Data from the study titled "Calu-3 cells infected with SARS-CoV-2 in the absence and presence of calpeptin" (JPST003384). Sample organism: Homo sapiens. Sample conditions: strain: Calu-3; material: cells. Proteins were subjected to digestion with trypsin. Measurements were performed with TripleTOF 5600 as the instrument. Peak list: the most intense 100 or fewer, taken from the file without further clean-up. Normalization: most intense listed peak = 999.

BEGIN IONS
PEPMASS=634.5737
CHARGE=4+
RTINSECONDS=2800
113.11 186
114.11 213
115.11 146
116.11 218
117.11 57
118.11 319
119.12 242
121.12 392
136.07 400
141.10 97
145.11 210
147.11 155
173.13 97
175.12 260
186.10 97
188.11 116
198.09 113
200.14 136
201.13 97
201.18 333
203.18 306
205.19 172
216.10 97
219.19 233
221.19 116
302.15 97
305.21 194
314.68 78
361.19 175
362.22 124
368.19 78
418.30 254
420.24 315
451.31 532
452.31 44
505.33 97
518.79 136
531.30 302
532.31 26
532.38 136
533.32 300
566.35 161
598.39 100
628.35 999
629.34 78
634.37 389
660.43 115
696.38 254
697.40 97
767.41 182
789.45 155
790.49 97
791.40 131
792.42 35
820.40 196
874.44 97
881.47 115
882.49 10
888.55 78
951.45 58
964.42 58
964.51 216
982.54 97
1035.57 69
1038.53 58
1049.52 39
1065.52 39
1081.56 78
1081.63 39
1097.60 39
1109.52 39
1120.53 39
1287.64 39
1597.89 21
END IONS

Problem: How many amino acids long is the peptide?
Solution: Its length is 21 residues.

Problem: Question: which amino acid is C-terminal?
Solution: The residue is arginine (R).

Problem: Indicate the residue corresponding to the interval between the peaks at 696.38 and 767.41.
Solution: The gap is 71.03, which matches alanine (A), residue mass 71.04.

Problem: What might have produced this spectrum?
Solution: [iTRAQ8plex]-DLYANTVLSGGTTM[Oxidation]YPGIADR 0.99

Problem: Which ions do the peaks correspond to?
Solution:
113.11: tag reporter
114.11: tag reporter
115.11: tag reporter
116.11: tag reporter
117.11: tag reporter
118.11: tag reporter
119.12: tag reporter
121.12: tag reporter
136.07: immonium Y
175.12: y1
314.68: y6^2
361.19: y3
420.24: b1
505.33: a2
531.30: y5
533.32: b2
628.35: y6
696.38: b3
767.41: b4
791.40: y7
874.44: y8-CH4SO
881.47: b5
964.51: b6-H2O
1049.52: y20-H2O^2

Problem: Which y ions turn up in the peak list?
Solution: y1, y3, y5, y6 and y7.